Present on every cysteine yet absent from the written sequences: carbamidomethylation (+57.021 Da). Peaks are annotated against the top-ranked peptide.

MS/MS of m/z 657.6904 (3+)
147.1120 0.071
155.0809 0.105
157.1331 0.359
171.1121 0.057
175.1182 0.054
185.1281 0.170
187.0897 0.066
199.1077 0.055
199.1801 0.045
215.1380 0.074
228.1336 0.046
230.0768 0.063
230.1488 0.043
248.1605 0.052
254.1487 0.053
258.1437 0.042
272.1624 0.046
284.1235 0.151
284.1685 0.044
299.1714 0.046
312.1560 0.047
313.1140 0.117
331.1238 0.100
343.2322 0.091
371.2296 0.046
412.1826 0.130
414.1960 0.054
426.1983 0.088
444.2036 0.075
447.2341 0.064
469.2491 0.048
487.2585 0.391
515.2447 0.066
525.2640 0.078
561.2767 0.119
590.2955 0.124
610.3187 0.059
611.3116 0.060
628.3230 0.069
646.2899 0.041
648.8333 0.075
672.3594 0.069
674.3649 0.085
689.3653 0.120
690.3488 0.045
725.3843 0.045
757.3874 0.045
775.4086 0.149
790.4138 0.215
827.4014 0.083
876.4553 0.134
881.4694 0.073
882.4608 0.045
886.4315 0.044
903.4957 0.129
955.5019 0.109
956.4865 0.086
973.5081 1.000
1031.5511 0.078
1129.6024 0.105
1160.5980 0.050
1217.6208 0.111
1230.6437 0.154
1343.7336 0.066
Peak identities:
- y_1+, 147.1120
- a_2+, 157.1331
- int(PT-CO), 171.1121
- b_2+, 185.1281
- int(PT), 199.1077
- int(TI), 215.1380
- int(LN), 228.1336
- int(ND), 230.0768
- int(GVP), 254.1487
- int(TGV), 258.1437
- int(ITG), 272.1624
- y_2+, 284.1685
- b_3+, 299.1714
- int(NDT-H2O), 313.1140
- int(NDT), 331.1238
- int(ITGV), 371.2296
- b_4+, 414.1960
- y_3+, 447.2341
- y_8++, 487.2585
- b_5+, 515.2447
- y_4+, 561.2767
- b_6-H2O+, 610.3187
- b_6+, 628.3230
- y_12++, 672.3594
- y_5+, 674.3649
- int(PTTINY), 690.3488
- y_6-H2O+, 757.3874
- y_6+, 775.4086
- y_7+, 876.4553
- b_9-H2O+, 881.4694
- b_9-NH3+, 882.4608
- y_8-H2O+, 955.5019
- y_8-NH3+, 956.4865
- y_8+, 973.5081
- y_10+, 1129.6024
- y_11+, 1230.6437
- y_12+, 1343.7336
Potential peptides: {"ALNDTIITGVPTTINYHK": "99%"}
Modifications: none; Elemental formula: C88H143N23O28; Share of listed intensity explained: 66%; Cleavages seen: 15 of 17; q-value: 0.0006; Neutral mass: 1970.049 Da

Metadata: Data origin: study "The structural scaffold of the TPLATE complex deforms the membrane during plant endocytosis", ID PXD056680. The sample was prepared from Arabidopsis thaliana. Proteins were proteolysed with trypsin.